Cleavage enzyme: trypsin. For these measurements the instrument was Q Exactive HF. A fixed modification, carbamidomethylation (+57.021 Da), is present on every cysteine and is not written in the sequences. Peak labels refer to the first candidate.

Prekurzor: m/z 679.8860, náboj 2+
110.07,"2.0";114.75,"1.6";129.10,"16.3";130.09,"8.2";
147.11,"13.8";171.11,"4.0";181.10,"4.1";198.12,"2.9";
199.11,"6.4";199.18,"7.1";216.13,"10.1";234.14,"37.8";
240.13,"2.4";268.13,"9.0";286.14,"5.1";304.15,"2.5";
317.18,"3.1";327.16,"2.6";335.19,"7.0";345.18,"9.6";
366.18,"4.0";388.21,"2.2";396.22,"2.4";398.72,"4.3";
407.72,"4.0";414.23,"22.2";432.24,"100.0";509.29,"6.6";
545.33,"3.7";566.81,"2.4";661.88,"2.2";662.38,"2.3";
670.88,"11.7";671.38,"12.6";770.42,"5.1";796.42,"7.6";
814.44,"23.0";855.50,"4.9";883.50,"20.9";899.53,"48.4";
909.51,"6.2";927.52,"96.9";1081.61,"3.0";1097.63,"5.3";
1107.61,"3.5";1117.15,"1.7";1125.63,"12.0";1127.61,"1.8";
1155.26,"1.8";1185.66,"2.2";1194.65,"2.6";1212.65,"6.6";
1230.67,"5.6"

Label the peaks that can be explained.
* 147.11 = y1
* 234.14 = y2
* 335.19 = y3
* 432.24 = y4
* 545.33 = y5
* 509.29 = y9^2
* 566.81 = y10^2
* 814.44 = b7
* 407.72 = b7^2
* 927.52 = b8
* 1125.63 = b10
* 1212.65 = b11
* 129.10 = y1-H2O
* 130.09 = y1-NH3
* 216.13 = y2-H2O
* 317.18 = y3-H2O
* 414.23 = y4-H2O
* 796.42 = b7-H2O
* 398.72 = b7-H2O^2
* 909.51 = b8-H2O
* 1107.61 = b10-H2O
* 1194.65 = b11-H2O
* 199.18 = a2
* 899.53 = a8
* 1097.63 = a10
* 670.88 = parent-H2O^2
* 671.38 = parent-NH3^2
* 171.11 = int(PT-CO)
* 181.10 = int(PT-H2O)
* 199.11 = int(PT)
* 268.13 = int(PTS-H2O)
* 286.14 = int(PTS)

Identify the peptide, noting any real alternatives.
LIDRNTTIPTSK (high)

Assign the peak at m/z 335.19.
The ion y3 gives the peak at m/z 335.19; it corresponds to the last 3 residues (TSK), charge 1+.

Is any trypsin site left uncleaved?
1, located after R4.

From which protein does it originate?
Chaperone protein DnaK (dnaK, A0ABN3ZBE7), residues 381 to 392.